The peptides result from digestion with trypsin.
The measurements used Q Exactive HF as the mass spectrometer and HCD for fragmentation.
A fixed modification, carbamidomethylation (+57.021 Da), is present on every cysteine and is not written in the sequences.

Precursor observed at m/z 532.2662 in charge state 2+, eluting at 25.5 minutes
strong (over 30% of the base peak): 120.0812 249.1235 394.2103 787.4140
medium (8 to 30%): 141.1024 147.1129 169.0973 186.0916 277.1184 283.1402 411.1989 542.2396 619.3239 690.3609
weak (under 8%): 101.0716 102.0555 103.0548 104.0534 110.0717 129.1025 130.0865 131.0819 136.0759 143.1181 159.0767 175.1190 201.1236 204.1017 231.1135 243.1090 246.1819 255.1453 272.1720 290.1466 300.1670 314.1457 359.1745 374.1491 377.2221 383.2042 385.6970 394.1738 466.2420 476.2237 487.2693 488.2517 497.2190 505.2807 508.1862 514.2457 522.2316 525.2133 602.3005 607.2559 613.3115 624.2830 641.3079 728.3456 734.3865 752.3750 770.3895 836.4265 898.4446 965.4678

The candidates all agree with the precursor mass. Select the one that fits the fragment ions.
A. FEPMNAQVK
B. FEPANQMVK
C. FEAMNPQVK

Answer: B
The number of matched b and y ions is 6 for A, 9 for B and 5 for C.

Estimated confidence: firm
Labelled peaks:
  147.1129 y1+
  246.1819 y2+
  377.2221 y3+
  505.2807 y4+
  619.3239 y5+
  690.3609 y6+
  787.4140 y7+
  394.2103 y7++
  277.1184 b2+
  129.1025 y1-H2O+
  130.0865 y1-NH3+
  487.2693 y4-H2O+
  488.2517 y4-NH3+
  602.3005 y5-NH3+
  770.3895 y7-NH3+
  385.6970 y7-NH3++
  898.4446 y8-H2O+
  249.1235 a2+
  141.1024 int PA-CO
  169.0973 int PA
  243.1090 int NQ
  283.1402 int PAN
  314.1457 int ANQ
  359.1745 int QMV
  374.1491 int NQM
  411.1989 int PANQ
  542.2396 int PANQM
  641.3079 int PANQMV
  101.0716 imm(Q)
  102.0555 imm(E)
  104.0534 imm(M)
  120.0812 imm(F)